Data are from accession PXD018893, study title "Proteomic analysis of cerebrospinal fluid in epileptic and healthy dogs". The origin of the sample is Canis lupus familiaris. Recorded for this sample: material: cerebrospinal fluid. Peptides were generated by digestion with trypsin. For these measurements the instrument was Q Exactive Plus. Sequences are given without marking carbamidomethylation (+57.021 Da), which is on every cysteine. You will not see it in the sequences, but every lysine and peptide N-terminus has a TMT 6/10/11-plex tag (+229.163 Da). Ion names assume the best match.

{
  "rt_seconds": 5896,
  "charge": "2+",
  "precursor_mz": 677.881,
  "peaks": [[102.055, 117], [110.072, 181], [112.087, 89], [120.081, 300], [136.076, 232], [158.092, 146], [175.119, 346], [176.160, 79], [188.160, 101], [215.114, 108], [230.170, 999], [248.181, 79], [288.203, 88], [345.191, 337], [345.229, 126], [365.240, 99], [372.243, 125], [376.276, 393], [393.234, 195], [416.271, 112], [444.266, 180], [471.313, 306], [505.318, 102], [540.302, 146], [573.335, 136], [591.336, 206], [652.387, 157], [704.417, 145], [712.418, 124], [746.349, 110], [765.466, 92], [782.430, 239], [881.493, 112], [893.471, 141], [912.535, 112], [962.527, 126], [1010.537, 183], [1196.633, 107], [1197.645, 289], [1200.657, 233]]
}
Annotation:
102.055,imm E
112.087,imm R-NH3
120.081,imm F
136.076,imm Y
158.092,y1-NH3
175.119,y1
215.114,y2-NH3
230.170,cleaved tag
345.229,y3
365.240,a1
393.234,b1
540.302,b2
573.335,y5
782.430,b4
881.493,b5
962.527,y8
1010.537,b6
Rank 1: YFLEVEIGR (confidence 0.99)
Chemical formula: C61[13C]4H100N13[15N]O17
Theoretical neutral mass: 1353.7495 Da
Intensity explained: 49%
Bonds covered: 6 of 8
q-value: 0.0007
Precursor neutral mass: 1353.747 Da
Termini: one end was not made by the enzyme
Order taken from the database: L3-E4, I7-G8